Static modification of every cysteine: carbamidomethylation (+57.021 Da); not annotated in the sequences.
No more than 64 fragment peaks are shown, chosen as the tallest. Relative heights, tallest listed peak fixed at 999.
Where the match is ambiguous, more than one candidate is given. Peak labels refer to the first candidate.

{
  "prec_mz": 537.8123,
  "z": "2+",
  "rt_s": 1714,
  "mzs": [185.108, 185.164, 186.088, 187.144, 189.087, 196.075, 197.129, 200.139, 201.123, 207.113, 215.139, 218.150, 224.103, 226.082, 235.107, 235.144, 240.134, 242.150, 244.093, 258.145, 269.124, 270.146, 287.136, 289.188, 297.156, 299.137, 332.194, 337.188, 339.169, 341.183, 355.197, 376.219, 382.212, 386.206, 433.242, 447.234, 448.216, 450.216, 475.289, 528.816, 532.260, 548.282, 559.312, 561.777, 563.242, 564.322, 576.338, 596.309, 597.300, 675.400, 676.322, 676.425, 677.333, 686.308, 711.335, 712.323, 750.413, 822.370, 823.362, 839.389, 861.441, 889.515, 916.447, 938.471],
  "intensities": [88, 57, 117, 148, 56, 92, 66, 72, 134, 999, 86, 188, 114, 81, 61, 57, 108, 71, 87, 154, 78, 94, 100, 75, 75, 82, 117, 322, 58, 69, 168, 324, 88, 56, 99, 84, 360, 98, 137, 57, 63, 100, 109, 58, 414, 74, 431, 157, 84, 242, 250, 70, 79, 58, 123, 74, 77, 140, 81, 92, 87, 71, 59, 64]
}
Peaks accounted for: 218.150 [y2]; 289.188 [y3]; 376.219 [y4]; 475.289 [y5]; 576.338 [y6]; 675.400 [y7]; 186.088 [b2]; 287.136 [b3]; 200.139 [y2-H2O]; 201.123 [y2-NH3]; 559.312 [y6-NH3]; 269.124 [b3-H2O]; 382.212 [b4-H2O]; 240.134 [int VSA-H2O]; 258.145 [int VSA]
ID: QGTLVTVSAAK - 0.99
Monoisotopic mass: 1073.6081 Da
Precursor mass error: +1.8 ppm
Cleavages seen: 8 of 10
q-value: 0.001
Measured neutral mass: 1073.610 Da
Order not shown by the fragments: Q1-G2, A10-K11

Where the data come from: Proteolysis: trypsin. Instrument and fragmentation method: Q Exactive, HCD.